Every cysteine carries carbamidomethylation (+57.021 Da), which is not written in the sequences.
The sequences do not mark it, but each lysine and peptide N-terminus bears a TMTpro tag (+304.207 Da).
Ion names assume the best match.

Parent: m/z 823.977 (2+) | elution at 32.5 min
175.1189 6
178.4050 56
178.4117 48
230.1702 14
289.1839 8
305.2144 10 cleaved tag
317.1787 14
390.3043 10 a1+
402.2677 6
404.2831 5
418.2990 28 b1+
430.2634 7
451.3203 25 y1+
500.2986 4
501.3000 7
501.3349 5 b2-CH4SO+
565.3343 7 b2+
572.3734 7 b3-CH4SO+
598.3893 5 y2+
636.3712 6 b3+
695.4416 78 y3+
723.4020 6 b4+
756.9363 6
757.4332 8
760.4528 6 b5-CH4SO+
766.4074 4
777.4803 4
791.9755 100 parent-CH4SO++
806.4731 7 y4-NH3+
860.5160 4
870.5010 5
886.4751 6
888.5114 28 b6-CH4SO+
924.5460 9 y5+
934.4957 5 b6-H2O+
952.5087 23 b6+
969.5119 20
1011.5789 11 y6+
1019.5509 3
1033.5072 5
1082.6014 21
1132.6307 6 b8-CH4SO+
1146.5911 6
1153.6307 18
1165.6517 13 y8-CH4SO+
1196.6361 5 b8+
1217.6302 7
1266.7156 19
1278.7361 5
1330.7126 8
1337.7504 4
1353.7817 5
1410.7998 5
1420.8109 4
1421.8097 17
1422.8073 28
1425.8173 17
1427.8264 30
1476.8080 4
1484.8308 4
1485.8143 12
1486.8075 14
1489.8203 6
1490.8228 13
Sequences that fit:
#1 LM(+15.99)ASTQPFK (99%)
Modifications: oxidation on M2
Share of listed intensity explained: 45%
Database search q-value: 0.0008
Species: Homo sapiens
Neutral mass: 1645.939 Da
Order taken from the database: T5-Q6

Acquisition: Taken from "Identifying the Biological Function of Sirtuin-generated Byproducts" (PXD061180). Sample from Homo sapiens. Sample conditions: strain: HCT116; material: cell lysate; extract: soluble fraction after 48-58 °C heat gradient; multiplexed treatments: water control, O-acetyl-ADP-ribose, ADP-ribose, nicotinamide, NAD, AMP (1 mM each). Proteolysis was carried out with trypsin. Fragment spectra were generated by HCD and measured on Orbitrap Fusion Lumos.